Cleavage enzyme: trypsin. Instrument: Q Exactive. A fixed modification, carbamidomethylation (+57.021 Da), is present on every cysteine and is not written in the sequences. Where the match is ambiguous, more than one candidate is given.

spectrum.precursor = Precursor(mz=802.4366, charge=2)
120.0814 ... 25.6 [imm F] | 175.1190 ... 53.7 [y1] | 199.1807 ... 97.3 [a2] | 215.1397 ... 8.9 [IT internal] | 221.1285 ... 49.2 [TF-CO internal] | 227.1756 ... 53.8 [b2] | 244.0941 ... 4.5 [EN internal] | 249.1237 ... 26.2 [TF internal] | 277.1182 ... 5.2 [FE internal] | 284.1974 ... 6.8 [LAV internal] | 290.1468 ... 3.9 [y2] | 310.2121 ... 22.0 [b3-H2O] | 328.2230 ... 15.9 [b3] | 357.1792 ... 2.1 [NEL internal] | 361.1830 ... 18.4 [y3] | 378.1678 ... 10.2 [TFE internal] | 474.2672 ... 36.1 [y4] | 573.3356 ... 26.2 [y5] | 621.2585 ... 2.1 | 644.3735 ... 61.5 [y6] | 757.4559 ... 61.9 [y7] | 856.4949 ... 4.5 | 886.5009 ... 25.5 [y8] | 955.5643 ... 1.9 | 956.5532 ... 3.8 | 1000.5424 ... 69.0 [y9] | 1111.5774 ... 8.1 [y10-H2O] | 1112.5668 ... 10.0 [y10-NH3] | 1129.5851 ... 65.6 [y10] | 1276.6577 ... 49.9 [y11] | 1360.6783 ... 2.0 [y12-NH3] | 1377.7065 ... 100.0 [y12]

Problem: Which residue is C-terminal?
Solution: Arginine, i.e. R.

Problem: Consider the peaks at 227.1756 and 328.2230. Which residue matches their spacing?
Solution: Observed difference: 101.0474. Matching residue: threonine (T). Residue mass: 101.0477.

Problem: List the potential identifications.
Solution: IITFENELAVLADR
Confidence in the match: 99%
Competing matches: -

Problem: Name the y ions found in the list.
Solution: y1, y2, y3, y4, y5, y6, y7, y8, y9, y10, y11 and y12.

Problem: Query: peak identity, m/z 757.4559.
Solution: Identity of m/z 757.4559: y7 - the last 7 residues (LAVLADR), charge 1+.